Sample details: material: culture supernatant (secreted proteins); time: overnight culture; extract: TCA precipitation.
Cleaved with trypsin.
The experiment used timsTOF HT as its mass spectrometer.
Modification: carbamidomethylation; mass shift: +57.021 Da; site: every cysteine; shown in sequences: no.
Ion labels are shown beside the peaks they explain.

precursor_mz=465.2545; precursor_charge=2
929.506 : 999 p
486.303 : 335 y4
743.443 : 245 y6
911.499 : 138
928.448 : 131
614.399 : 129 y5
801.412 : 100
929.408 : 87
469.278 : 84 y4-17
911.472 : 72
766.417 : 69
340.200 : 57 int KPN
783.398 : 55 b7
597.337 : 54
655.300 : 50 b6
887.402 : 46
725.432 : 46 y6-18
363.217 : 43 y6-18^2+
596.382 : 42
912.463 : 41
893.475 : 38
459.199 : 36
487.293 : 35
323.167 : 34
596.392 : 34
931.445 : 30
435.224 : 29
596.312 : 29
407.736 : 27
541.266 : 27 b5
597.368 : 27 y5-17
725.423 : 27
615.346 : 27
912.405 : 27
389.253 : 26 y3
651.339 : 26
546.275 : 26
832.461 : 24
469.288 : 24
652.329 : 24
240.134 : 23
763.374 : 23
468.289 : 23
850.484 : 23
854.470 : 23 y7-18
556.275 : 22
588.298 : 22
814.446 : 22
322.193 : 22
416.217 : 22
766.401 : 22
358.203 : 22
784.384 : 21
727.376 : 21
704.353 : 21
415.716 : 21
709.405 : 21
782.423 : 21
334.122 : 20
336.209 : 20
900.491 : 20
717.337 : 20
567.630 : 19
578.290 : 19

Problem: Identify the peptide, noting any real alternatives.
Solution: GEEKPNKK
Match confidence: 0.99

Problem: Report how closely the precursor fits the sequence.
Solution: The deviation from the calculated m/z of 465.2562 is -3.6 ppm.

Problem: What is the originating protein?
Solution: Fructose-bisphosphate aldolase (D1632_02470, A0A3M7LDN2), residues 316 to 323; it is shared, with other genes numbering 1.

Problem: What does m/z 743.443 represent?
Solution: m/z 743.443, ion y6, the last 6 residues (EKPNKK), charge 1+.

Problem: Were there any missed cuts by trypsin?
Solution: It contains 1, located after K7.